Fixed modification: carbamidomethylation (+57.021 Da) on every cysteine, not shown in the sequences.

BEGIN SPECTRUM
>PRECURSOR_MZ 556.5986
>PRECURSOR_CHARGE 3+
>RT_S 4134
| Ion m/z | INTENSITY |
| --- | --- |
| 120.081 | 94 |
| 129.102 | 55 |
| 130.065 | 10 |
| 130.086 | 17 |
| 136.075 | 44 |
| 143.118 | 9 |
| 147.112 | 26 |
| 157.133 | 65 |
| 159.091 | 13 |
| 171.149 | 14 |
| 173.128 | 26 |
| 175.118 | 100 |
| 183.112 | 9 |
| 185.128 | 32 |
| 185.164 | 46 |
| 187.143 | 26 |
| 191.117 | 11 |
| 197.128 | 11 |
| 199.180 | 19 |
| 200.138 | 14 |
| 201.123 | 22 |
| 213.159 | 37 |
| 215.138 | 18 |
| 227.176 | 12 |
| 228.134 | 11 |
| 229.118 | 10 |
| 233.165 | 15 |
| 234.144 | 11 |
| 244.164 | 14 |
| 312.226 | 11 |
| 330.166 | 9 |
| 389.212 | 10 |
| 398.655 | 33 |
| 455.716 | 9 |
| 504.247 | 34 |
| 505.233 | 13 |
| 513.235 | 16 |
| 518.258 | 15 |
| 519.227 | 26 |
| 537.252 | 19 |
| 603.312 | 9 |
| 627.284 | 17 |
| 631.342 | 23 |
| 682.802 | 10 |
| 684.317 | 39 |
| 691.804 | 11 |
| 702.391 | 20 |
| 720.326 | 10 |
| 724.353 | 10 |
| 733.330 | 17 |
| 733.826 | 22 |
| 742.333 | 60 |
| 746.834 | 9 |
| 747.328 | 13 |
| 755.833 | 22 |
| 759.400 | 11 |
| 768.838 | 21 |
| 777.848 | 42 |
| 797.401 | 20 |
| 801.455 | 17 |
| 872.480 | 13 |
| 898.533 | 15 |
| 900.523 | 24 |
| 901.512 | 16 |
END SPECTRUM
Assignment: LATEVEDLQLEVDR with a calcium ion in place of two protons (+37.947 Da) (unlocalised) [90%]
Observed mass: 1666.774 Da
Marked peaks: a2 at 157.133 | y1 at 175.118 | b2 at 185.128 | internal TEV at 330.166 | y3 at 389.212 | y8^2+ at 513.235 | y4 at 518.258 | y10^2+ at 627.284 | y5 at 631.342 | y11-18^2+ at 682.802 | y11^2+ at 691.804 | y12-18^2+ at 733.330 | y12-17^2+ at 733.826 | y12^2+ at 742.333 | y6 at 759.400 | y13-18^2+ at 768.838 | y13^2+ at 777.848 | y7 at 872.480

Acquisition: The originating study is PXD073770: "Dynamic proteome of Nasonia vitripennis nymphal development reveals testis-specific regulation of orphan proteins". organism=Nasonia vitripennis. Proteolytic enzyme: trypsin. Acquisition was done on Q Exactive HF.